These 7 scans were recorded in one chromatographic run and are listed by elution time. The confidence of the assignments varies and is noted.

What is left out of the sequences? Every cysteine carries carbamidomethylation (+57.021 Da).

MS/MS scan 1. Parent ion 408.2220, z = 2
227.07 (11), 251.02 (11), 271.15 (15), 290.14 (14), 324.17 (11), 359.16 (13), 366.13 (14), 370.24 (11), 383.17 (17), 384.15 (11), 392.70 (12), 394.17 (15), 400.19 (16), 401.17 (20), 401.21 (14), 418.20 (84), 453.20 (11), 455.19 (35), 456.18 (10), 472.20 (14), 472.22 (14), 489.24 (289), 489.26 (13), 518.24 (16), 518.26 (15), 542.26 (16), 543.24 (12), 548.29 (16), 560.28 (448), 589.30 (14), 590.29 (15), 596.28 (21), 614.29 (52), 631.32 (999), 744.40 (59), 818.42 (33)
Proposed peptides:
* ALAAAQDR (prob. 99%)
Chemical formula: C33H58N12O12 | Organism: Caulobacter vibrioides
Annotation: 631.32 is y6; 560.28 is y5; 489.24 is y4; 418.20 is y3; 744.40 is y7; 614.29 is y6-NH3; 401.17 is y3-NH3; 542.26 is y5-H2O; 400.19 is y3-H2O; 472.22 is y4-NH3; 290.14 is y2; 543.24 is y5-NH3

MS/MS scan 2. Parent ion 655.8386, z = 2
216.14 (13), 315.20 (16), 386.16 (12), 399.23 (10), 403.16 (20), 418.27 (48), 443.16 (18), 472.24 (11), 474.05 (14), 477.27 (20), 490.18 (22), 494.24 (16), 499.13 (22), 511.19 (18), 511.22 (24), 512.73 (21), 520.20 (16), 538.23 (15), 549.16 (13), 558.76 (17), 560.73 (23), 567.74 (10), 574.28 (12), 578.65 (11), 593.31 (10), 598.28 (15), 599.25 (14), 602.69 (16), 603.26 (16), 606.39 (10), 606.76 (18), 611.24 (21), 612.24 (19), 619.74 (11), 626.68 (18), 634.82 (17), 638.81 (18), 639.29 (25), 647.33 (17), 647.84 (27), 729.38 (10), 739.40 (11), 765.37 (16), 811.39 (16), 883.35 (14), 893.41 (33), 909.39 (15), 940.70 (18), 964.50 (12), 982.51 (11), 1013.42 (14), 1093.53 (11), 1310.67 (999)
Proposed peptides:
* RSYSVANDLSAK (prob. 90%)
Chemical formula: C55H91N17O20 | Organism: Caulobacter vibrioides
Annotation: 1310.67 is prec; 418.27 is y4; 893.41 is b8; 647.33 is y6; 494.24 is b4; 574.28 is b11-NH3 2+; 1093.53 is b10; 593.31 is b5

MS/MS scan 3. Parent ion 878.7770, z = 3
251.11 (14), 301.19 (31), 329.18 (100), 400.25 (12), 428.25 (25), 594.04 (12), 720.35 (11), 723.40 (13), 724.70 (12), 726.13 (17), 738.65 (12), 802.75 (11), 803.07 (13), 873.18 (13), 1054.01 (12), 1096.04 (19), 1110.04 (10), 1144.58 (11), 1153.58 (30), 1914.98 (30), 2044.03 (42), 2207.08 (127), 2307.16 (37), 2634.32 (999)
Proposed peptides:
* TGAVVYEGAIDDKPTNKVEDIQGSK (prob. 60%)
Annotation: 2634.32 is prec; 2207.08 is y20; 329.18 is b4; 2044.03 is y19; 301.19 is a4; 1153.58 is y21 2+; 1914.98 is y18; 428.25 is b5; 720.35 is b7; 1144.58 is y21-H2O 2+

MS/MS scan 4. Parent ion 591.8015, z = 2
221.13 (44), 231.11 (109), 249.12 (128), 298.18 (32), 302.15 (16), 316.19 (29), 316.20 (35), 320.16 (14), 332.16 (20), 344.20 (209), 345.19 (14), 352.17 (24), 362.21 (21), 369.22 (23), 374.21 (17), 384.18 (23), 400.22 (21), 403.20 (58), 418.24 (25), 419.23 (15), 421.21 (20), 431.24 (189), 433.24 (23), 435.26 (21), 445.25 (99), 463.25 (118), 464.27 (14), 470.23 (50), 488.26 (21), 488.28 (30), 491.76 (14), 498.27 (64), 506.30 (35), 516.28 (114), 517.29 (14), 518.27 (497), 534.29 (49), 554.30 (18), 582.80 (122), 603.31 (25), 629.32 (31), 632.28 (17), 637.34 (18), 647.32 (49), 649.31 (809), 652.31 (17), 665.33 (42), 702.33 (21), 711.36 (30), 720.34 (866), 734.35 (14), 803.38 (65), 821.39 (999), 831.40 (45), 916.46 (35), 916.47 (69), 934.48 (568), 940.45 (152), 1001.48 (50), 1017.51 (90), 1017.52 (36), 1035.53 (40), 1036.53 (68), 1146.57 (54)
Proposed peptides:
* FTLTAMSGQAR (prob. 99%)
Chemical formula: C50H83N15O16S | Organism: Caulobacter vibrioides
Annotation: 821.39 is y8; 720.34 is y7; 649.31 is y6; 934.48 is y9; 518.27 is y5; 344.20 is b3-H2O; 431.24 is y4; 249.12 is b2; 582.80 is prec-H2O 2+; 463.25 is b4; 516.28 is b5-H2O; 231.11 is b2-H2O; 445.25 is b4-H2O; 1017.51 is y10-H2O; 916.47 is y9-H2O; 803.38 is y8-H2O; 534.29 is b5; 647.32 is b6-H2O; 221.13 is a2; 665.33 is b6; 1035.53 is y10; 506.30 is a5; 298.18 is internal TLT-H2O; 316.19 is internal TLT; 435.26 is a4; 362.21 is b3; 702.33 is y7-H2O; 637.34 is a6; 632.28 is y6-NH3; 374.21 is y3; 734.35 is b7-H2O

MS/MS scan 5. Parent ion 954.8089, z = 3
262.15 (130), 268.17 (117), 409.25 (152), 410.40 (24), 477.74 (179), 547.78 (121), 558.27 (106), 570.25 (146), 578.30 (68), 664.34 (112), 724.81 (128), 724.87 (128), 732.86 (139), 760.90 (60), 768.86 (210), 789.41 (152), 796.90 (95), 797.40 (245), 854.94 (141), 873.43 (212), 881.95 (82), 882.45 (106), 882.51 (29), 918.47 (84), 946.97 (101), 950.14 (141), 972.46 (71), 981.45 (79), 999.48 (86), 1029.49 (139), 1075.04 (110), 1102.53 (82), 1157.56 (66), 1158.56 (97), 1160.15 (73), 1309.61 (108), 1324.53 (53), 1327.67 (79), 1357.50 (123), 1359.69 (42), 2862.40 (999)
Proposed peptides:
* EYVGHGHTVIVQSGAGLGAGYADDVYVK (prob. 90%)
Chemical formula: C128H192N34O41 | Organism: Caulobacter vibrioides
Annotation: 873.43 is b18-NH3 2+; 477.74 is y8-H2O 2+; 409.25 is y3; 732.86 is b14 2+; 1029.49 is y9; 664.34 is y13 2+; 882.45 is b18 2+ isotope; 796.90 is b16 2+; 881.95 is b18 2+; 1327.67 is y13; 972.46 is y8; 1157.56 is y11

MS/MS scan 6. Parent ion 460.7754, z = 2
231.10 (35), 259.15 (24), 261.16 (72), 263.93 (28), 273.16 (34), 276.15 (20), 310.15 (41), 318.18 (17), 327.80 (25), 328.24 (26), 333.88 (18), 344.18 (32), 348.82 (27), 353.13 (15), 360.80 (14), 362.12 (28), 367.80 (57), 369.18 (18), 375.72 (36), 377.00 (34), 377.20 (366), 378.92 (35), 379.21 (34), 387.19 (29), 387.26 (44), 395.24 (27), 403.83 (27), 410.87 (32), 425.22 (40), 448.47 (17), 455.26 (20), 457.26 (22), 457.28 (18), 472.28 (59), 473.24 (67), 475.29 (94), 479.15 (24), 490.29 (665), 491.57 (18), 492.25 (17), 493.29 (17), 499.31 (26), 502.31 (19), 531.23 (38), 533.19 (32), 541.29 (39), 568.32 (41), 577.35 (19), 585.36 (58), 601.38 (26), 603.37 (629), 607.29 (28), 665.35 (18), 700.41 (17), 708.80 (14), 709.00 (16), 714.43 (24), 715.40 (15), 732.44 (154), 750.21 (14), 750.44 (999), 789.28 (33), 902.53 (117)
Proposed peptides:
* GIFLLTEK (prob. 99%)
Chemical formula: C44H73N9O12 | Organism: Caulobacter vibrioides
Annotation: 750.44 is y6; 490.29 is y4; 603.37 is y5; 377.20 is y3; 732.44 is y6-H2O; 472.28 is y4-H2O; 585.36 is y5-H2O; 375.72 is y6 2+; 231.10 is internal TE; 344.18 is internal LTE; 457.26 is internal LLTE; 276.15 is y2; 318.18 is b3

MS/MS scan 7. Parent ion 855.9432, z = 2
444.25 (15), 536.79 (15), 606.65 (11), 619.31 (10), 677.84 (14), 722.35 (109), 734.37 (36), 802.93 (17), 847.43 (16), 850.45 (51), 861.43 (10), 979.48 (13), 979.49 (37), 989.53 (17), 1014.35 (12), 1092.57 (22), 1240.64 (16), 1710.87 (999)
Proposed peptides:
* SGVIDFLEKPFSESR (prob. 90%)
Chemical formula: C77H119N19O25 | Organism: Caulobacter vibrioides
Annotation: 1710.87 is prec; 722.35 is y6; 850.45 is y7; 979.49 is y8; 734.37 is y12 2+; 1092.57 is y9; 989.53 is b9; 847.43 is prec-NH3 2+; 677.84 is y11 2+; 619.31 is b6; 861.43 is b8

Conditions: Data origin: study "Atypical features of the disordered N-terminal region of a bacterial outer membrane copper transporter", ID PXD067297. The biological material was derived from Caulobacter vibrioides NA1000. Conditions of this sample: strain: NA1000; medium: PYE. The enzyme used for digestion was trypsin. Spectra were acquired on timsTOF Pro.